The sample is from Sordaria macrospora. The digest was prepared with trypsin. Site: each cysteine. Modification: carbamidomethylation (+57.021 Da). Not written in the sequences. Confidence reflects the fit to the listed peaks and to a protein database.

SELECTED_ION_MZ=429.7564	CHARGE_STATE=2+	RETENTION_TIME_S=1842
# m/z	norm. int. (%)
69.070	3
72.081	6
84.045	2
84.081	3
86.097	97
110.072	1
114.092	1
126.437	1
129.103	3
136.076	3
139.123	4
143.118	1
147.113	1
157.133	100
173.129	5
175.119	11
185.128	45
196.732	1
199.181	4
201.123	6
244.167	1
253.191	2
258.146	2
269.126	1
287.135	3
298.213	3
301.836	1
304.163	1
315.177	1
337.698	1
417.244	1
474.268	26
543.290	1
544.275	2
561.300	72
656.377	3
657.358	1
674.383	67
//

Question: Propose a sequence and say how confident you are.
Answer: AIISGLER (0.99)

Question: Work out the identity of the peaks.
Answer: y1 = 175.12 | y2 = 304.16 | y3 = 417.24 | y4 = 474.27 | y5 = 561.30 | y6 = 674.38 | y6(2+) = 337.70 | b2 = 185.13 | b3 = 298.21 | y2-NH3 = 287.14 | y5-H2O = 543.29 | y5-NH3 = 544.28 | y6-H2O = 656.38 | y6-NH3 = 657.36 | a2 = 157.13 | int IS-CO = 173.13 | int IS = 201.12 | int ISG = 258.15 | imm. E-H2O = 84.05 | imm. L/I = 86.10

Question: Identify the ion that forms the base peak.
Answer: The peak at m/z 157.133 is assigned to a2, which represents the first 2 residues (AI), charge 1+, minus CO.

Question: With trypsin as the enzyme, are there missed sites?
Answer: None were missed.